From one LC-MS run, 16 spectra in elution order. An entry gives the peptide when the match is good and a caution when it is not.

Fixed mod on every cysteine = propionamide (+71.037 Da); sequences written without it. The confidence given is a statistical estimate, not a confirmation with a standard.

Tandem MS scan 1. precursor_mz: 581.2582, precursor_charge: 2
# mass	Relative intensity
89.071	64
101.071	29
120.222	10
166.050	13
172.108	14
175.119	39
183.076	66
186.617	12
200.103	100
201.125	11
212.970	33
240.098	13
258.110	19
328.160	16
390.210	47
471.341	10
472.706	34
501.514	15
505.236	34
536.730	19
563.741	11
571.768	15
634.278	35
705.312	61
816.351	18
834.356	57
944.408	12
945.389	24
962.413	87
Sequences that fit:
1) AQQEAEN[+0.9840]SQR [0.95]
Modifications: deamidation on N7; Calculated monoisotopic mass: 1160.5058 Da; Intensity explained: 79%; Protein: Tubulin-folding cofactor B (TBCB, Q5E951)
Fragment ions: 101.07 imm(Q); 172.11 a2; 175.12 y1; 183.08 b2-NH3; 200.10 b2; 240.10 internal-QE-H2O; 258.11 internal-QE; 328.16 b3; 390.21 y3; 472.71 y8-H2O(2+); 505.24 y4; 536.73 y9-H2O(2+); 634.28 y5; 705.31 y6; 816.35 y7-H2O; 834.36 y7; 944.41 y8-H2O; 945.39 y8-NH3; 962.41 y8

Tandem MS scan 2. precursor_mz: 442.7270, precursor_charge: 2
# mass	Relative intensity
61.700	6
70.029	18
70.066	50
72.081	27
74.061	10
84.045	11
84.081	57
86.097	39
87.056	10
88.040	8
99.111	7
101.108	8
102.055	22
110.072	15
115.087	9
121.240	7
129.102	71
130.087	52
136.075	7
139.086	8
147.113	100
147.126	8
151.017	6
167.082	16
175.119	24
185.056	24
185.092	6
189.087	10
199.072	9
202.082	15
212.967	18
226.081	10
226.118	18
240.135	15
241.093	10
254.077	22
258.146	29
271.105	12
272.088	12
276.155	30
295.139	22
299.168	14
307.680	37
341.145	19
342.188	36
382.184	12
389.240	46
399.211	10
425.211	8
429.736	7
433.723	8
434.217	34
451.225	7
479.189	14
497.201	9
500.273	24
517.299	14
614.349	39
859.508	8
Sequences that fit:
1) SNS[-18.0106]PQLEK [0.90]
Modifications: dehydration on S3; Calculated monoisotopic mass: 883.4399 Da; Intensity explained: 74%; Protein: Cubilin (CUBN, F1MKV7)
Fragment ions: 70.07 imm(P); 84.05 imm(E-H2O); 84.08 imm(K-NH3); 86.10 imm(L/I); 87.06 imm(N); 101.11 imm(K); 102.06 imm(E); 129.10 y1-H2O; 130.09 y1-NH3; 139.09 internal-S[-18.0106]P-CO; 147.11 y1; 167.08 internal-S[-18.0106]P; 185.06 b2-NH3; 202.08 b2; 226.12 internal-PQ; 254.08 b3-NH3; 258.15 y2-H2O; 271.11 b3; 276.16 y2; 295.14 internal-S[-18.0106]PQ; 299.17 y5-NH3(2+); 307.68 y5(2+); 342.19 y6(2+); 389.24 y3; 399.21 y7(2+); 433.72 precursor-H2O(2+); 434.22 precursor-NH3(2+); 479.19 b5-NH3; 500.27 y4-NH3; 517.30 y4; 614.35 y5

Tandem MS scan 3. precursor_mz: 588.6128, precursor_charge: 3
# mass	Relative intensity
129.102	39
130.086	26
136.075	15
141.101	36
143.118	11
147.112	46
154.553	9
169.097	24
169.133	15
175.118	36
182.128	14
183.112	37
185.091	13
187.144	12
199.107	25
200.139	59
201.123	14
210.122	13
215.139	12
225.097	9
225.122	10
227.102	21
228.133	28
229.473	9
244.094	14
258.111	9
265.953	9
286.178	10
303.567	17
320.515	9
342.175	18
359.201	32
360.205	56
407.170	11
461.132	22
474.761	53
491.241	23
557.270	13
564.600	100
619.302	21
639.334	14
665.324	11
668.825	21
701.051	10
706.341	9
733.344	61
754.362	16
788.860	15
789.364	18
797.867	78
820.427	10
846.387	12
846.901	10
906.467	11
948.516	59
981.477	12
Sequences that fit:
1) APEEADRDFLSQQEK as its M+1 isotope [0.90]
Modifications: none; Calculated monoisotopic mass: 1761.8170 Da; Intensity explained: 38%; Protein: TBC1 domain family member 2A (TBC1D2, A6QP29)
Fragment ions: 129.10 y1-H2O; 130.09 y1-NH3; 141.10 a2; 147.11 y1; 169.10 b2; 564.60 y14(3+); 619.30 y5; 668.83 y11(2+); 733.34 y12(2+); 788.86 y13-H2O(2+); 789.36 y13-H2O(2+) M+1; 797.87 y13(2+); 846.39 y14(2+)

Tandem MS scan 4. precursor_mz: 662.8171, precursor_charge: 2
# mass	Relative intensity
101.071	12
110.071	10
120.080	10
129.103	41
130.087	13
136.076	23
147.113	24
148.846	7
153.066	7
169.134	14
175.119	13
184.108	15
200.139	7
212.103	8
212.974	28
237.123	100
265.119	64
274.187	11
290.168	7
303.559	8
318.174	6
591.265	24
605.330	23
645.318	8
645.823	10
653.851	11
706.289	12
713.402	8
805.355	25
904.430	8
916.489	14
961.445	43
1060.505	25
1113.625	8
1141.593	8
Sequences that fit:
1) TYVGVVDGEDE[+14.0157]K [0.80]
2) TYVGVVDGE[+14.0157]DEK [0.05]
Protein: Villin-1 (VIL1, Q3SZP7)
Fragment ions for the leading candidate: 129.10 y1-H2O; 130.09 y1-NH3; 136.08 imm(Y); 147.11 y1; 237.12 a2; 265.12 b2; 290.17 y2; 591.27 y5; 706.29 y6; 805.36 y7; 904.43 y8; 961.45 y9; 1060.51 y10

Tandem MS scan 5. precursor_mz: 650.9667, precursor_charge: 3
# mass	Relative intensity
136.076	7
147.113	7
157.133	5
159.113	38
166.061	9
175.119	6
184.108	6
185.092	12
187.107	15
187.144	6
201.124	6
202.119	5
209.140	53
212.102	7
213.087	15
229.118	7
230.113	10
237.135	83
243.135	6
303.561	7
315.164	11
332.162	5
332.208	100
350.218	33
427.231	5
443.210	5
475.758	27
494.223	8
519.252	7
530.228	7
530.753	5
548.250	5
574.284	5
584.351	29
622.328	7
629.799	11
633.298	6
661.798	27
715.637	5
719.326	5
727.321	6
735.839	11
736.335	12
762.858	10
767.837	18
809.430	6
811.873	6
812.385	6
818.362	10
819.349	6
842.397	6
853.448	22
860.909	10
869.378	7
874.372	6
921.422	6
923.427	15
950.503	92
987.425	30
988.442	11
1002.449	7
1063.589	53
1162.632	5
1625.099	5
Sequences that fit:
1) SVQTPDPTHPYGFSNM[+15.9949]R as its M+1 isotope [0.98]
Modifications: oxidation on M16; Calculated monoisotopic mass: 1948.8738 Da; Intensity explained: 23%; Protein: Proton-coupled zinc antiporter SLC30A9, mitochondrial (SLC30A9, F1MDV2)
Fragment ions: 136.08 imm(Y); 159.11 a2; 175.12 y1; 187.11 b2; 315.16 b3; 494.22 y8(2+); 530.75 b10(2+); 629.80 y11-CH4SO(2+); 661.80 y11(2+); 727.32 y6; 735.84 y13-CH4SO(2+); 736.34 y13-CH4SO(2+) M+1; 767.84 y13(2+); 818.36 y14(2+); 923.43 y16-NH3(2+); 987.43 y8

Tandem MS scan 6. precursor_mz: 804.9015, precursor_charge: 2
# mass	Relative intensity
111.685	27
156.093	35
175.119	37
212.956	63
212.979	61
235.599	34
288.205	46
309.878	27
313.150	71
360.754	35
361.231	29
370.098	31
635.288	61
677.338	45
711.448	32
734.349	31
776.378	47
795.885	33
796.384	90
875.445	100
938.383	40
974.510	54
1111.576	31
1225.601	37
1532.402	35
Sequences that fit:
1) [+27.9949]-NLGANHVVTEEELR [0.90]
Modifications: formylation on the N-terminus; Calculated monoisotopic mass: 1607.7903 Da; Intensity explained: 60%; Protein: Enoyl-[acyl-carrier-protein] reductase, mitochondrial (MECR, Q7YS70)
Fragment ions: 175.12 y1; 288.21 y2; 313.15 b3; 635.29 b6; 677.34 y12(2+); 734.35 b7; 776.38 y6; 795.89 precursor-H2O(2+); 796.38 precursor-NH3(2+); 875.45 y7; 974.51 y8; 1111.58 y9; 1225.60 y10

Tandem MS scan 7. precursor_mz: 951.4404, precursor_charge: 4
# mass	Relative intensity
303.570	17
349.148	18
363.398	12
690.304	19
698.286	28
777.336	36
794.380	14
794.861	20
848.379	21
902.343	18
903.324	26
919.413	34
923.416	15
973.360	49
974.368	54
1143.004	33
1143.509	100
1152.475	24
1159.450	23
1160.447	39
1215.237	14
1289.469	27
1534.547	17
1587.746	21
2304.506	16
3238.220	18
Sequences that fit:
1) QAQQSVSLTLGEGSEPPGGQSCPQGGDLTAASAEDAER as its M+3 isotope [0.55]
2) none of these [0.45]
Fragment ions: 690.30 y6; 777.34 y7; 794.38 y16(2+); 848.38 y8; 919.41 y9; 1143.00 y23(2+); 1143.51 y23(2+) M+1; 1587.75 y16

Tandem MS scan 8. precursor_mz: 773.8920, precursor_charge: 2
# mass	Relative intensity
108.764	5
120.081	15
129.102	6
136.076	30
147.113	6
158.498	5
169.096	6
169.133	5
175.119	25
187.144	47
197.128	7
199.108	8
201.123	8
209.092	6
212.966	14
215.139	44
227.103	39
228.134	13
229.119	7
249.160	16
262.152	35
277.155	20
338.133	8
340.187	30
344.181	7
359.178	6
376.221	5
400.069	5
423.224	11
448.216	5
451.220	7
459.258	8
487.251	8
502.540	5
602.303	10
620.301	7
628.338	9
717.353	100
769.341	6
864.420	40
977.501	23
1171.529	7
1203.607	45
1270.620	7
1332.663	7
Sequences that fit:
1) TLEPEIFPAATDSR [0.99]
Modifications: none; Calculated monoisotopic mass: 1545.7675 Da; Intensity explained: 71%; Protein: N-acyl-aliphatic-L-amino acid amidohydrolase (ACY1, F1MR63); Specificity: one end was not made by the enzyme
Fragment ions: 120.08 imm(F); 169.10 internal-PA; 175.12 y1; 187.14 a2; 197.13 b2-H2O; 199.11 internal-EP-CO; 209.09 internal-EP-H2O; 215.14 b2; 227.10 internal-EP; 262.15 y2; 340.19 internal-LEP; 344.18 b3; 359.18 y7(2+); 423.22 b4-H2O; 487.25 internal-PEIF; 602.30 y11(2+); 620.30 y6; 717.35 y7; 864.42 y8; 977.50 y9; 1203.61 y11

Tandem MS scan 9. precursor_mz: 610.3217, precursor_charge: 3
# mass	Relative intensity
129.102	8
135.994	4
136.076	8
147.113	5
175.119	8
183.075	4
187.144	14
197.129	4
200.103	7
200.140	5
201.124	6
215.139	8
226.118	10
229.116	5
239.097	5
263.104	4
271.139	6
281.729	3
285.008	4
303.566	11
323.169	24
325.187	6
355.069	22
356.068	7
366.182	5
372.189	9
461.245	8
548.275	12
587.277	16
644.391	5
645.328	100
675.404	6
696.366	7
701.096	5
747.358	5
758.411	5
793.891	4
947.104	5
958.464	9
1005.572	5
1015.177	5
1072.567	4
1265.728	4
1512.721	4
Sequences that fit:
1) AQATPQVFDLLPSASQR [0.99]
Modifications: none; Calculated monoisotopic mass: 1827.9479 Da; Intensity explained: 60%; Protein: Thrombospondin-4 (THBS4, Q3SWW8); Specificity: one end was not made by the enzyme
Fragment ions: 175.12 y1; 183.08 b2-NH3; 200.10 b2; 201.12 internal-DL-CO; 226.12 internal-PQ; 229.12 internal-DL; 263.10 internal-FD; 271.14 b3; 323.17 y6(2+); 325.19 internal-PQV; 372.19 b4; 461.25 y4; 548.28 y5; 587.28 internal-PQVFD; 645.33 y6; 696.37 b7; 758.41 y7; 958.46 b9

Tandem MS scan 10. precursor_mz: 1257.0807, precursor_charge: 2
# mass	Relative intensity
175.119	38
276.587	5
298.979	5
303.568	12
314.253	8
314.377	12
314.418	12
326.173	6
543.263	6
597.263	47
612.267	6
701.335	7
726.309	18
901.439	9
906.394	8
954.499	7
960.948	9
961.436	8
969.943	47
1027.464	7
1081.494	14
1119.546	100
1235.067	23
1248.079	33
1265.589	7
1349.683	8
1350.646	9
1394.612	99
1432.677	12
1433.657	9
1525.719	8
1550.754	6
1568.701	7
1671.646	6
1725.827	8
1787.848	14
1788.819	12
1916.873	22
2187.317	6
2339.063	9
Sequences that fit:
1) AGFALDEGLANPTDAFTVFYSER with a sodium ion in place of a proton (+21.982 Da) (unlocalised) [0.40]
2) none of these [0.60]
Fragment ions: 175.12 y1; 597.26 b6; 701.34 y5; 726.31 b7; 901.44 y7; 1027.46 y18(2+); 1081.49 b11; 1119.55 y9; 1248.08 precursor-H2O(2+); 1394.61 b14; 1432.68 y12; 1787.85 y16; 1916.87 y17; 2339.06 b22

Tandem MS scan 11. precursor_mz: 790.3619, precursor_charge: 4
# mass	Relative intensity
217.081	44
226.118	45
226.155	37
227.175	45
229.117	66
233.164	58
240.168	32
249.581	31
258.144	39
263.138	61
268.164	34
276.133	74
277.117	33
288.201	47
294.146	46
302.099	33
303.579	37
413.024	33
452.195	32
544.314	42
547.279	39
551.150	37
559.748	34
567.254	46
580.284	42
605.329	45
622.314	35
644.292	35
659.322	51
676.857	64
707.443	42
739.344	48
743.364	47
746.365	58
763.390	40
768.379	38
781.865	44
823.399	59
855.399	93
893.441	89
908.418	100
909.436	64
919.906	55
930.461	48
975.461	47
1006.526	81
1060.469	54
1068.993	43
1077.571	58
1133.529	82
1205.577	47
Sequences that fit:
1) GPLQPHDYPQWEGGVNIM[+15.9949]FHGIQDYDK as its M+1 isotope [0.65]
2) GPLQPHDYPQWEGGVN[+0.9840]IM[+15.9949]FHGIQDYDK [0.05]
3) GPLQPHDYPQ[+0.9840]WEGGVNIM[+15.9949]FHGIQDYDK [0.05]
4) none of these [0.25]
Fragment ions for the leading candidate: 240.17 a3; 268.16 b3; 781.87 b14(2+); 823.40 y15-CH4SO(2+); 855.40 y15(2+); 908.42 b8; 919.91 y16(2+); 975.46 y8; 1133.53 b10

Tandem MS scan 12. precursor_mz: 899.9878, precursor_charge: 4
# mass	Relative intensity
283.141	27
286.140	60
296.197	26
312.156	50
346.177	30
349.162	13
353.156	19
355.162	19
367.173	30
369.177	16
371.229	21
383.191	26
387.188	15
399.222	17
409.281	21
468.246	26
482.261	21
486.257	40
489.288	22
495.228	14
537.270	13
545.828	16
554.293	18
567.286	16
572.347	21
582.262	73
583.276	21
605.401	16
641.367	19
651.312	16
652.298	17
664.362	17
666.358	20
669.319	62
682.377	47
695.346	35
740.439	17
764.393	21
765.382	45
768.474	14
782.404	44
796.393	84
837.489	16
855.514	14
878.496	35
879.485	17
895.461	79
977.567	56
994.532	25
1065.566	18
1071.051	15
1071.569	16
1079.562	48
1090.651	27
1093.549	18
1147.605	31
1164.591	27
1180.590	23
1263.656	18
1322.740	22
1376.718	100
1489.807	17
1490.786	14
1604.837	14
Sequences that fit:
1) VADLSPVPVVLYSVPANTGLDLPVDAVVTLSQHPN [0.99]
Modifications: none; Calculated monoisotopic mass: 3595.9138 Da; Intensity explained: 67%; Protein: 4-hydroxy-2-oxoglutarate aldolase, mitochondrial (HOGA1, Q0P5I5); Specificity: one end was not made by the enzyme
Fragment ions: 283.14 internal-PAN; 286.14 b3; 296.20 internal-VPV; 312.16 internal-PVD; 349.16 y3-H2O; 353.16 internal-SQH; 367.17 y3; 371.23 a4; 383.19 internal-PVDA; 387.19 internal-ADLS; 399.22 b4; 409.28 internal-PVVL; 468.25 b5-H2O; 482.26 internal-PVDAV; 486.26 b5; 495.23 y4; 554.29 internal-PANTGL; 572.35 internal-PVVLY; 582.26 y5; 605.40 internal-PVPVVL; 664.36 b7-H2O; 682.38 b7; 695.35 y6; 796.39 y7; 878.50 b9; 895.46 y8; 977.57 b10; 994.53 y9; 1065.57 y10; 1071.05 y21-NH3(2+); 1079.56 y21(2+); 1090.65 b11; 1180.59 y11; 1322.74 b13-H2O; 1376.72 y13; 1489.81 y14; 1604.84 y15

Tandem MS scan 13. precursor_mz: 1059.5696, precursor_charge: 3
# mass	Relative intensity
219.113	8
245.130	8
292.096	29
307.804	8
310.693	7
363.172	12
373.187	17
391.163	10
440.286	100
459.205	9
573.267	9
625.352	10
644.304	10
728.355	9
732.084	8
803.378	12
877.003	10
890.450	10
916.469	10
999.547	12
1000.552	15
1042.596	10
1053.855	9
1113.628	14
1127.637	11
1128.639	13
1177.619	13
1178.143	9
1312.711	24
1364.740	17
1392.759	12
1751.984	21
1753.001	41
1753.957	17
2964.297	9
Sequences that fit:
1) GSM[+15.9949]VGPFQEAAFALPISVLDKPVFTDPPVK as its M+3 isotope [0.55]
2) none of these [0.45]
Fragment ions: 292.10 b3; 373.19 internal-PFQ; 391.16 b4; 440.29 y4; 573.27 internal-PFQEA; 625.35 internal-PISVLD; 644.30 internal-PFQEAA; 999.55 y9; 1000.55 y9 M+1; 1127.64 y10; 1128.64 y10 M+1; 1177.62 b23-NH3(2+); 1751.98 y16; 1753.00 y16 M+1

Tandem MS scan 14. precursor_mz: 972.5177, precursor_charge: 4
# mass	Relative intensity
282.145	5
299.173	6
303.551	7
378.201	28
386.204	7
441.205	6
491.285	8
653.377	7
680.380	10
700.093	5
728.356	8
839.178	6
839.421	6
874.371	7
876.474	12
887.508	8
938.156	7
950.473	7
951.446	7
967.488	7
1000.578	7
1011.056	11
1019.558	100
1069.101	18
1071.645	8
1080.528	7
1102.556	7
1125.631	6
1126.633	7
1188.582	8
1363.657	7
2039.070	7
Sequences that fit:
1) TIYISGQLGM[+15.9949]DPASGQLVPGGVAEEAKQALTNIGEILK as its M+2 isotope [0.85]
2) none of these [0.15]
Modifications: oxidation on M10; Calculated monoisotopic mass: 3884.0241 Da; Intensity explained: 65%; Protein: 2-iminobutanoate/2-iminopropanoate deaminase (RIDA, Q3T114)
Fragment ions: 299.17 internal-GQL; 378.20 b3; 386.20 internal-ISGQ; 441.21 internal-PASGQ; 491.29 b4; 876.47 b8; 887.51 y8; 1011.06 y20-NH3(2+); 1019.56 y20(2+); 1069.10 y21(2+); 1071.65 y10; 1080.53 b10; 1125.63 y22(2+); 1363.66 b13

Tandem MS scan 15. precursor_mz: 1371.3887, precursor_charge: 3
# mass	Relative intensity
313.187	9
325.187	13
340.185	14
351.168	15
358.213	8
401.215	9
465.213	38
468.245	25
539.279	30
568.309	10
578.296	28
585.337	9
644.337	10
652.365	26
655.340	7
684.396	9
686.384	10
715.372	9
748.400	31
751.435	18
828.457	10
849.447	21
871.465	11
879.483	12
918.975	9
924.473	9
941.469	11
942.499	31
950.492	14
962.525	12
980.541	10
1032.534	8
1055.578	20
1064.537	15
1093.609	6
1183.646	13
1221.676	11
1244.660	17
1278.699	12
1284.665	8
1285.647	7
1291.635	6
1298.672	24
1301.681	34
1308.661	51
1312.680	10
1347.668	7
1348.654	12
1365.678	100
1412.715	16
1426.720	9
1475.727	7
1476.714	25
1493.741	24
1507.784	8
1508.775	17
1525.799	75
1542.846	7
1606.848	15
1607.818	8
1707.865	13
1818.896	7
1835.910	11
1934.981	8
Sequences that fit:
1) INPLFTGQALQENVPEIQALVQTLQGPFNTTGLLNM[+15.9949]GK as its M+1 isotope [0.98]
Modifications: oxidation on M36; Calculated monoisotopic mass: 4110.1460 Da; Intensity explained: 80%; Protein: 2-oxoadipate dehydrogenase complex component E1 (DHTKD1, A0A3Q1M6S6)
Fragment ions: 313.19 internal-QAL; 325.19 b3; 340.19 internal-PEI; 351.17 y3; 358.21 internal-PLF; 401.22 y4-CH4SO; 465.21 y4; 468.25 internal-PEIQ; 539.28 internal-PEIQA; 568.31 b5-NH3; 578.30 y5; 585.34 b5; 644.34 internal-PLFTGQ; 652.37 internal-PEIQAL; 686.38 b6; 748.40 y7; 849.45 y8; 871.47 b8; 942.50 b9; 950.49 y9; 1055.58 b10; 1064.54 y10; 1183.65 b11; 1244.66 y12-CH4SO; 1284.67 y24-H2O(2+); 1291.64 y12-NH3; 1301.68 y13-CH4SO; 1308.66 y12; 1312.68 b12; 1347.67 y13-H2O; 1348.65 y13-NH3; 1365.68 y13; 1426.72 b13; 1475.73 y14-H2O; 1476.71 y14-NH3; 1493.74 y14; 1507.78 b14-H2O; 1508.78 b14-NH3; 1525.80 b14; 1606.85 y15; 1707.87 y16; 1818.90 y17-NH3; 1835.91 y17; 1934.98 y18

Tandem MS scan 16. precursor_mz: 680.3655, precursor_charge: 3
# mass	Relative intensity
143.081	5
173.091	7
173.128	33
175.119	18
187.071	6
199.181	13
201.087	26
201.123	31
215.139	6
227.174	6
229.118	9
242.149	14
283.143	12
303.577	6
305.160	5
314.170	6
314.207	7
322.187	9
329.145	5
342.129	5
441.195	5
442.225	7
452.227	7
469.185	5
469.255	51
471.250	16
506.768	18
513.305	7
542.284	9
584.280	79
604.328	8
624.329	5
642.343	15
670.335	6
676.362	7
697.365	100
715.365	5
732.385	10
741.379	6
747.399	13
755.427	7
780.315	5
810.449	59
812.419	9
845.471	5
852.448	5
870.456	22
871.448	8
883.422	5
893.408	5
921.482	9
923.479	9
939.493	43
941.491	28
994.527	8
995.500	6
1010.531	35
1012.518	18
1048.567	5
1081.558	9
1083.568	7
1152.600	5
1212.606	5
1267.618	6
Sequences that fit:
1) SPSAAKSRLQAAPGPM[+15.9949]PDLK as its M+1 isotope [0.25]
2) SPSAAKSRLQAAP[+15.9949]GPMPDLK as its M+1 isotope [0.10]
3) none of these [0.65]
Fragment ions for the leading candidate: 471.25 y9(2+); 506.77 y10(2+); 852.45 y8-H2O; 870.46 y8; 923.48 y9-H2O; 941.49 y9; 994.53 y10-H2O; 995.50 y10-NH3; 1012.52 y10

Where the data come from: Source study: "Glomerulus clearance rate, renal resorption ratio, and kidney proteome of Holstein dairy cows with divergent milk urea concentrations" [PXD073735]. Species sampled: Bos taurus. Recorded for this sample: strain: German Holstein; material: kidney cortex and medulla; medium: total mixed ration, 15% crude protein. enzyme=trypsin. The instrument in this experiment was Q Exactive HF.